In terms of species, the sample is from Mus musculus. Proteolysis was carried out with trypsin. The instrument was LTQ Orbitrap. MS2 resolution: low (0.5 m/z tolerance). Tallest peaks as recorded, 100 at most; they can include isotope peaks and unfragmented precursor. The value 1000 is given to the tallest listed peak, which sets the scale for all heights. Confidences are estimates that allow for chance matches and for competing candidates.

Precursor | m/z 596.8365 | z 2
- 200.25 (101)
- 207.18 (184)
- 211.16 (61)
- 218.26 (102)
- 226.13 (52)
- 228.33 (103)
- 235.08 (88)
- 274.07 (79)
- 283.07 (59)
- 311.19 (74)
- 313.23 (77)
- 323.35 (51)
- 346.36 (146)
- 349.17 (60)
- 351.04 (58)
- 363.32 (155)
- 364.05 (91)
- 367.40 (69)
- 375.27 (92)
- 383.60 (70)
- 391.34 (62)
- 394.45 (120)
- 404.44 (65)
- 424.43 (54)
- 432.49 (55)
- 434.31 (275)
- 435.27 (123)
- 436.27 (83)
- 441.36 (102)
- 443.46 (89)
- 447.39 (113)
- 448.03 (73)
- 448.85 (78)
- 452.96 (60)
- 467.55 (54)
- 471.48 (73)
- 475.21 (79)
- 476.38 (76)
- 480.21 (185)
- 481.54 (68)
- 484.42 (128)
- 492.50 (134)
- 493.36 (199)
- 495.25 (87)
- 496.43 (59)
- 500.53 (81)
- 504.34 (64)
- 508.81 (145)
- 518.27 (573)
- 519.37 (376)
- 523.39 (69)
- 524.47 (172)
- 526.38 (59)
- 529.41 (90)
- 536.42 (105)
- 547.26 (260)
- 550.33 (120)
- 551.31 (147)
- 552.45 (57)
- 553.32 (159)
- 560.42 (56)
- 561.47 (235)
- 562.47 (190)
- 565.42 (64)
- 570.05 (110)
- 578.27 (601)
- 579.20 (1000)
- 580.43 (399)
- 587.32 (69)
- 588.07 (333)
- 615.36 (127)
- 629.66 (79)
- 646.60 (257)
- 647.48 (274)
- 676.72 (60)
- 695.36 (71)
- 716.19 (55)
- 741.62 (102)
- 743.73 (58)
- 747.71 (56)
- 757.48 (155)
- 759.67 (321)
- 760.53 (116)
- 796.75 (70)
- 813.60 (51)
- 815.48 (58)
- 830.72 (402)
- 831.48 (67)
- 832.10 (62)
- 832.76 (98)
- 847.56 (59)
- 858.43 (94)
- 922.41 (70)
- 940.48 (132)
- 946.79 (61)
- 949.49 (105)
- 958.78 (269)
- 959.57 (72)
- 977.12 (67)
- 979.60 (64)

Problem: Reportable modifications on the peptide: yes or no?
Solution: No, nothing to report.

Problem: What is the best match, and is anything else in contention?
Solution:
- AYQALKATQAK | firm, 99%

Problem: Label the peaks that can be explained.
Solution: 218.26 (y(2)) | 447.39 (y(4)) | 518.27 (y(5)) | 646.60 (y(6)) | 759.67 (y(7)) | 830.72 (y(8)) | 958.78 (y(9)) | 561.47 (y(10)^2) | 235.08 (b(2)) | 363.32 (b(3)) | 434.31 (b(4)) | 547.26 (b(5)) | 847.56 (b(8)) | 200.25 (y(2)-18) | 741.62 (y(7)-18) | 813.60 (y(8)-17) | 529.41 (b(5)-18) | 207.18 (a(2)) | 346.36 (y(3) or b(3)-17) | 588.07 (parent-18^2) | 760.53 (y(7) isotope)

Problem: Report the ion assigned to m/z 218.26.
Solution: What appears at m/z 218.26 is y(2), namely the last 2 residues (AK), charge 1+.

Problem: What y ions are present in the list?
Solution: y2, y4, y5, y6, y7, y8, y9 and y10.